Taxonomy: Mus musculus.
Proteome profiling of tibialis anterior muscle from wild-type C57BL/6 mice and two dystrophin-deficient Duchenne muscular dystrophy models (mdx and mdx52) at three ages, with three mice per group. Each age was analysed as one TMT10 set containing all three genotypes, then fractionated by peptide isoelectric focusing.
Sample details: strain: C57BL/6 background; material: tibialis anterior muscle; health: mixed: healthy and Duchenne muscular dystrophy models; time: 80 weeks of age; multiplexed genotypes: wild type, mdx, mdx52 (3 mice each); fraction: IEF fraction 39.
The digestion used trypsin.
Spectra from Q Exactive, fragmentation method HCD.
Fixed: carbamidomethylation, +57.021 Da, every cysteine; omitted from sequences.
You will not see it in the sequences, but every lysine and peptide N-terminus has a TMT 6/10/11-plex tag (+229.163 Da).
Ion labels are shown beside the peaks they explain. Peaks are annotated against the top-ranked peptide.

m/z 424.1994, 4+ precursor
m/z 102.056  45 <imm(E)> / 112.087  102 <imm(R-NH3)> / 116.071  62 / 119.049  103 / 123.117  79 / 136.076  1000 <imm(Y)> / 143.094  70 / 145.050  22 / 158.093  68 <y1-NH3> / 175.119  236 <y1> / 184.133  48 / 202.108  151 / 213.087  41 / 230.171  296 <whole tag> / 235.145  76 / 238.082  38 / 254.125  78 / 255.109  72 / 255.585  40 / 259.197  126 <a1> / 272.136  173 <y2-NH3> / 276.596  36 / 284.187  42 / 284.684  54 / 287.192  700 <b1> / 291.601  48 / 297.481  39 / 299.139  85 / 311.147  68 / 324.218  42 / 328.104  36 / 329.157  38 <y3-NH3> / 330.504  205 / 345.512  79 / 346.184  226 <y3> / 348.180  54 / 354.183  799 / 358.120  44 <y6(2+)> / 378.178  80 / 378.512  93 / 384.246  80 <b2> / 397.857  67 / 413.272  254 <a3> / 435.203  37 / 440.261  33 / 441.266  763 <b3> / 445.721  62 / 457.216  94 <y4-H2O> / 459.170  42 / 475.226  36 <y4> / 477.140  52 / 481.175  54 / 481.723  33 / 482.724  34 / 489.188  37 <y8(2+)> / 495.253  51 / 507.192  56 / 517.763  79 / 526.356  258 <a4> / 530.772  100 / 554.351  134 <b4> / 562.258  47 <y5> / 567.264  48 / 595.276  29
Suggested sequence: GPGLYYVDSEGNR + a calcium ion in place of two protons (+37.947 Da) (site open), 0.90
Protein: Proteasome subunit beta type-5 (Psmb5, O55234) | Residues: 167-179 | Protein's organism: Mus musculus | Observed mass: 1692.768 Da